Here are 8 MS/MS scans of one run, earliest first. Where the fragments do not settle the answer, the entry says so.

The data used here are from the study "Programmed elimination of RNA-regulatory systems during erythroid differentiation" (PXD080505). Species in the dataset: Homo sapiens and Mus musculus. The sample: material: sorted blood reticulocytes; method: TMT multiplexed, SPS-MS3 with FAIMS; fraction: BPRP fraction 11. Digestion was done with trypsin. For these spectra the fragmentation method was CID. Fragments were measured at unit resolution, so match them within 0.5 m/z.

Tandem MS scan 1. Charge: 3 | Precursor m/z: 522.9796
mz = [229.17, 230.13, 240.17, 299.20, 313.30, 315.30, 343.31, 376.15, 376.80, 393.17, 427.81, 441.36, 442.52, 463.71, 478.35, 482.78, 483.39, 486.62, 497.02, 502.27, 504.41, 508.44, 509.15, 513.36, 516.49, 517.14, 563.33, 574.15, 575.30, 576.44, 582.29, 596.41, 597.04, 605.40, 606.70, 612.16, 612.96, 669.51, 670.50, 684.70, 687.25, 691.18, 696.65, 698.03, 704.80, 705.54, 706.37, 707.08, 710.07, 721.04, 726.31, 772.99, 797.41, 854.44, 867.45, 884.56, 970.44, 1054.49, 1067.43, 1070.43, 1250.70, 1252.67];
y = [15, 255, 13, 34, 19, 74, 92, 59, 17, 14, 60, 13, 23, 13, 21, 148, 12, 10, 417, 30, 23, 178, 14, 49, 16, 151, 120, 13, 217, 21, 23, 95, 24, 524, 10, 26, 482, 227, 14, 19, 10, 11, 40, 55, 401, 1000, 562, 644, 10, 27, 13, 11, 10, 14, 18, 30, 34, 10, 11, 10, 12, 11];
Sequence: unidentified

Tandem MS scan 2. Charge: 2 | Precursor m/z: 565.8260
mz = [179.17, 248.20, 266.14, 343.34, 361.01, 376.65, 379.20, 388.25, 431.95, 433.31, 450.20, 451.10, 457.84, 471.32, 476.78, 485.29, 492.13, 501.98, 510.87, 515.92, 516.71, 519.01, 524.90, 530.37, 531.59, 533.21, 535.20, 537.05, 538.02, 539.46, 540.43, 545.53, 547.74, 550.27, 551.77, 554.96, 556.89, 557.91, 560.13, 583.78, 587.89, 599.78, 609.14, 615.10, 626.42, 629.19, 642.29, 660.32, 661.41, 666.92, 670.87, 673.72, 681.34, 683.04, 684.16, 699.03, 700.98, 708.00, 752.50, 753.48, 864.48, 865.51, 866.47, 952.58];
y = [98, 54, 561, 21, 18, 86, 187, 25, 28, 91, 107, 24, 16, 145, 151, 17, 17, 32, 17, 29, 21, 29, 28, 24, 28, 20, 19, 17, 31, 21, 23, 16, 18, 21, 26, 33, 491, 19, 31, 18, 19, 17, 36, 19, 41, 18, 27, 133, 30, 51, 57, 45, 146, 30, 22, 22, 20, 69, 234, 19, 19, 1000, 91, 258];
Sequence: [+229.1629]-LQPIALSC[+57.0215]
Probability: 99%
Fragment assignments: y1 at 179.17 | y2 at 266.14 | b1 at 343.34 | y3 at 379.20 | y4 at 450.20 | y4 M+1 at 451.10 | b2 at 471.32 | a3 at 540.43 | b3-H2O at 550.27 | precursor-H2O++ at 556.89 | y6-H2O at 642.29 | y6 at 660.32 | y6 M+1 at 661.41 | b4 at 681.34 | b5 at 752.50 | b5 M+1 at 753.48 | b6 at 865.51 | b6 M+1 at 866.47 | b7 at 952.58

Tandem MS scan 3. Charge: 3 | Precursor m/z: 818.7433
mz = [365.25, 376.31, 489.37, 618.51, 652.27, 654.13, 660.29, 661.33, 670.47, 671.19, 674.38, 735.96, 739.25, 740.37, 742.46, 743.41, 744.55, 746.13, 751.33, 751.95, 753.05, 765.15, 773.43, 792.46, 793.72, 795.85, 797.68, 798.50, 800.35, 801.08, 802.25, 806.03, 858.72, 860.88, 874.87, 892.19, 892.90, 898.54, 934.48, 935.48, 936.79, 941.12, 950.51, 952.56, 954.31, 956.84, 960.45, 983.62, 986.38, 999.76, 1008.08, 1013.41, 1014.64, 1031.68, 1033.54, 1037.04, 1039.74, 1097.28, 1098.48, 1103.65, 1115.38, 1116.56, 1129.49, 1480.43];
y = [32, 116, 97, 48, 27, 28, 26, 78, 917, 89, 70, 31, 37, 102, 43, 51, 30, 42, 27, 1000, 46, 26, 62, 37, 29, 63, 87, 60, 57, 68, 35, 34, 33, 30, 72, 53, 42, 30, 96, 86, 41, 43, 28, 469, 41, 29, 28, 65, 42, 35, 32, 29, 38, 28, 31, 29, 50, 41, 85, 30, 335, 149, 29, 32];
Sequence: YQM[+15.9949]GDQNVYPGPIDNSGLLK[+229.1629]
Probability: 90%
Fragment assignments: y1 at 376.31 | y2 at 489.37 | y11++ at 670.47 | b6 at 739.25 | b13++ at 740.37 | y12++ at 751.95 | b14++ at 797.68 | y14++ at 858.72 | b16++ at 898.54 | b8-H2O at 934.48 | b8 at 952.56 | b18++ at 983.62 | b9-NH3 at 1098.48 | b9 at 1115.38 | b9 M+1 at 1116.56

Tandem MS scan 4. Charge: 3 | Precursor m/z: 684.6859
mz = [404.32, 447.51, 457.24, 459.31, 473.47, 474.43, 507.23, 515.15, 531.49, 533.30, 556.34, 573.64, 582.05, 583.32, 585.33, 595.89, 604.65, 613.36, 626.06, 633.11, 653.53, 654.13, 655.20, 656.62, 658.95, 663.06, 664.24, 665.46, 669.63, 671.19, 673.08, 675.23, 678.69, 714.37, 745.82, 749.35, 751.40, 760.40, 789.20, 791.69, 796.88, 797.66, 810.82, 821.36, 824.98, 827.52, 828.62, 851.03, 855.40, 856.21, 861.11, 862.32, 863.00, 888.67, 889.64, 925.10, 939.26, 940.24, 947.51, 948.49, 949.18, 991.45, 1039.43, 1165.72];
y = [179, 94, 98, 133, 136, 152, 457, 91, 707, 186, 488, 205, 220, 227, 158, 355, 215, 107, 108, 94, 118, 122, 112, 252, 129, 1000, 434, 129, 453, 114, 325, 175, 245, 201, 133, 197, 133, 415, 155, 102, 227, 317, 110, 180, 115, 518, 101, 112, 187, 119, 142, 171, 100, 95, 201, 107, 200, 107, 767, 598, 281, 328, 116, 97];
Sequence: [+229.1629]-INVTGIPDELSEEQTR plus a sodium ion in place of a proton (+21.982 Da), site not determined
Probability: 90%
Fragment assignments: y3 at 404.32 | b2 at 457.24 | b8++ at 531.49 | y4 at 533.30 | b3 at 556.34 | b9++ at 595.89 | y10++ at 613.36 | y11++ at 669.63 | b5 at 714.37 | y6 at 749.35 | b12++ at 760.40 | b13++ at 824.98 | b6 at 827.52 | b6 M+1 at 828.62 | y15++ at 855.40 | y7 at 862.32 | y8 at 991.45

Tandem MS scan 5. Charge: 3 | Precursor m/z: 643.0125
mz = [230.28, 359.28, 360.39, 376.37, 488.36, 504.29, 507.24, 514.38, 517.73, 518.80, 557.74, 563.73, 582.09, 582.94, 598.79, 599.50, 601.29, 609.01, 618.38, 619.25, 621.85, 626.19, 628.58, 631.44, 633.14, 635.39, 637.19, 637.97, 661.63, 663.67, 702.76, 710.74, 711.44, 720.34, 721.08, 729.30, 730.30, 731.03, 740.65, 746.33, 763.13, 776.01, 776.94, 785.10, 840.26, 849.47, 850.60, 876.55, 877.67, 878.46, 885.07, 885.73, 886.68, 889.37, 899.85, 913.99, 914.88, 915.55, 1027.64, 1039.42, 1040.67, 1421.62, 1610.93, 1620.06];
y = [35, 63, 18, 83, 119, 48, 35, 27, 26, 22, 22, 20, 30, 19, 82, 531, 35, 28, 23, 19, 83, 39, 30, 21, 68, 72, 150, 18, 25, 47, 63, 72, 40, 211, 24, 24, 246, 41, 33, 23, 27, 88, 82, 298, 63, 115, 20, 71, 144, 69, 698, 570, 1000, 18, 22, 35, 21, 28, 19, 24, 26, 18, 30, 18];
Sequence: [+229.1629]-EELEGLIQEQMK[+229.1629], carrying a sodium ion in place of a proton (+21.982 Da) at an undetermined site
Probability: 85%
Fragment assignments: y1 at 376.37 | b2 at 488.36 | y6++ at 514.38 | y8++ at 599.50 | b3 at 601.29 | y3-NH3 at 618.38 | y3 at 635.39 | precursor-H2O+++ at 637.19 | y10++ at 720.34 | b4 at 730.30 | y11-H2O++ at 776.01 | y11++ at 785.10 | y6 at 1027.64

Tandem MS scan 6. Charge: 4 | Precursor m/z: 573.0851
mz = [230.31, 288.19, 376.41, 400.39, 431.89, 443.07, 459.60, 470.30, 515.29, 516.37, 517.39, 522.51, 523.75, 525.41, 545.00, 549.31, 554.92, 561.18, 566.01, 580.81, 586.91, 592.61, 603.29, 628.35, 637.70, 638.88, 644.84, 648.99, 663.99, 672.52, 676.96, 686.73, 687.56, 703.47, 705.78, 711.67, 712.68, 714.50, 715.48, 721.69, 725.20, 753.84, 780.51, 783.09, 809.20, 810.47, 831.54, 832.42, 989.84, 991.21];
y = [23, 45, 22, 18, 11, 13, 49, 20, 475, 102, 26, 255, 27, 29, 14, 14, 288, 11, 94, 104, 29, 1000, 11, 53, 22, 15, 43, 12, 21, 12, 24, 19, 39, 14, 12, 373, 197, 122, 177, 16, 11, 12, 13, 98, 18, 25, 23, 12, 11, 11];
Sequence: [+229.1629]-AVDIPHMDIEALK[+229.1629]K[+229.1629] with a sodium ion in place of a proton (+21.982 Da); the site is not settled
Probability: 90%
Fragment assignments: y1 at 376.41 | y4++ at 459.60 | b3 at 515.29 | b3 M+1 at 516.37 | y9+++ at 522.51 | y10+++ at 554.92 | b8++ at 566.01 | y6++ at 580.81 | y11+++ at 592.61 | b4 at 628.35 | y13+++ at 663.99 | y8++ at 714.50 | y2-H2O at 715.48 | y9++ at 783.09 | y10++ at 831.54

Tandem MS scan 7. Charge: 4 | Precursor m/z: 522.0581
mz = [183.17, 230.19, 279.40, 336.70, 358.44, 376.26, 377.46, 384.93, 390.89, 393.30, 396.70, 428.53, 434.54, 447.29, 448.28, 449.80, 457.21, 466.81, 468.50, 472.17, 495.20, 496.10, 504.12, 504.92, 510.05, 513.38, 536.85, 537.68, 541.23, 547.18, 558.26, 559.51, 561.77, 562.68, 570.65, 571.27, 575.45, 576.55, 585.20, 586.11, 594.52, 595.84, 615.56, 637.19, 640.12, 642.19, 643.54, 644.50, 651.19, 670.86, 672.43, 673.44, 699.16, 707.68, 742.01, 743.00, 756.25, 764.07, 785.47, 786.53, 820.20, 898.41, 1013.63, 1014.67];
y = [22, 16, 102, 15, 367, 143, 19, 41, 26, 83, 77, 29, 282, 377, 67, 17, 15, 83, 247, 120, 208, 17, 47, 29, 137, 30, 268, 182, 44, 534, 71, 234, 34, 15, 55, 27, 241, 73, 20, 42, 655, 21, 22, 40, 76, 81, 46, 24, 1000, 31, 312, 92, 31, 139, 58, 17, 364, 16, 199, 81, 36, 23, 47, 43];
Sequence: no confident match

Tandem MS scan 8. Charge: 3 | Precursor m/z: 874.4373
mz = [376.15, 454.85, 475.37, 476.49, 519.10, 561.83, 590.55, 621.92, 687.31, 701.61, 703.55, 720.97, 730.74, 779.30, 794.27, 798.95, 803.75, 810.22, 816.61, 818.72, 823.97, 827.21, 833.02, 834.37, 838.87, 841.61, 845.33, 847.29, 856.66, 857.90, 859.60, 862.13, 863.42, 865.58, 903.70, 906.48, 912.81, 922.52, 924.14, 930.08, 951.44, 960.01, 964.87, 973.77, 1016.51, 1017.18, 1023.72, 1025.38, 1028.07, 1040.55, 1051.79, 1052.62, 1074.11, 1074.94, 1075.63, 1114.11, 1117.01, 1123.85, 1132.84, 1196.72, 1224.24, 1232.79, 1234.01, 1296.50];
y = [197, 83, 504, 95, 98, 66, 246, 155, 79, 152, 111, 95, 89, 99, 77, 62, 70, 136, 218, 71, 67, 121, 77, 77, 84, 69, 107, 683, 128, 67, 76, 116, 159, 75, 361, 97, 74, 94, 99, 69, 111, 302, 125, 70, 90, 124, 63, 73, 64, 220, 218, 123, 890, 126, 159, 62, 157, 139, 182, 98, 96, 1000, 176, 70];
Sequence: [+229.1629]-C[+57.0215]EMEQQSQEYQILLDVK[+229.1629] with a sodium ion in place of a proton (+21.982 Da) (unlocalised)
Probability: 90%
Fragment assignments: y1 at 376.15 | y2 at 475.37 | y2 M+1 at 476.49 | b2 at 519.10 | y3 at 590.55 | b9++ at 701.61 | y4 at 703.55 | b4 at 779.30 | y11++ at 794.27 | y5 at 816.61 | b11++ at 847.29 | b12++ at 903.70 | b13++ at 960.01 | b14++ at 1016.51 | b15++ at 1074.11 | y16++ at 1117.01 | b16++ at 1123.85